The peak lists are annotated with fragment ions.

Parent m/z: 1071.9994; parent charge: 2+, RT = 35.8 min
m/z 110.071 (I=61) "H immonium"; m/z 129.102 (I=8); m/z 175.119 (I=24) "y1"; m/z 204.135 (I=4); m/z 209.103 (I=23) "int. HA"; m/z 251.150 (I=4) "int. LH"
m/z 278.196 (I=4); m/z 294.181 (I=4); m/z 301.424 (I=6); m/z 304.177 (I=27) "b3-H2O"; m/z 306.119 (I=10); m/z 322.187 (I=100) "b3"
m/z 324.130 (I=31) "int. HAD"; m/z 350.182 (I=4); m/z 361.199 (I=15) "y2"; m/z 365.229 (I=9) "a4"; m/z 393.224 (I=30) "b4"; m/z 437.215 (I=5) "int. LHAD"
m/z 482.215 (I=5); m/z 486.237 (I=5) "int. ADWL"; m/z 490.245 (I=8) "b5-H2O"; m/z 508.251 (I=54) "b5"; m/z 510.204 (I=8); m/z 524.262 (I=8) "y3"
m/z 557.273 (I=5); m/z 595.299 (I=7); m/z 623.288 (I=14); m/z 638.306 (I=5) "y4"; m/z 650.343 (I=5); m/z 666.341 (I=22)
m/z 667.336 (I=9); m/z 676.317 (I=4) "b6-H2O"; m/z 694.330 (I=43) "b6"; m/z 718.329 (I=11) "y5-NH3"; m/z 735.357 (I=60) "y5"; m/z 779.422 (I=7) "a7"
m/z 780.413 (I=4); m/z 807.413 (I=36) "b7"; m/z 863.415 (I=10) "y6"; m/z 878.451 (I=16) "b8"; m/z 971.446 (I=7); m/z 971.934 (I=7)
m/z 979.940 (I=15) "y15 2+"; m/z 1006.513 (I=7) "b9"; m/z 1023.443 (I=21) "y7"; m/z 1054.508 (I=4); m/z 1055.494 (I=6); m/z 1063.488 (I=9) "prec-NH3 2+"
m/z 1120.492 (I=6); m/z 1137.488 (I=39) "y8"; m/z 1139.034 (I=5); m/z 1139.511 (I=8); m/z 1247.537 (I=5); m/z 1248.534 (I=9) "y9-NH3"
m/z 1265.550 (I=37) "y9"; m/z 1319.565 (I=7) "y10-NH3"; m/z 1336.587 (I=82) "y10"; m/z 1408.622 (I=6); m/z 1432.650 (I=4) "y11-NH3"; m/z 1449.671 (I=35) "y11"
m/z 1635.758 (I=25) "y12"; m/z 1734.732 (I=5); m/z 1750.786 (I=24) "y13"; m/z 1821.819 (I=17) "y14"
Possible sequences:
- ALHADWLAQNC(cam)QPNYWR | confident
Modified residues: carbamidomethylation on C11 | Chemical formula: C96H135N29O26S | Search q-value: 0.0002 | Protein match: N(4)-(Beta-N-acetylglucosaminyl)-L-asparaginase (AGA, A0A5F5PLI4) | Protein's organism: Equus caballus | Observed mass: 2141.984 Da | Order not shown by the fragments: A1-L2

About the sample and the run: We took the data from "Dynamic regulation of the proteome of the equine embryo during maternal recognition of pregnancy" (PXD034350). Sample: Equus caballus. Experimental condition: material: embryo (conceptus). The sample was digested using trypsin. Instrument = Q Exactive HF; fragmentation = HCD.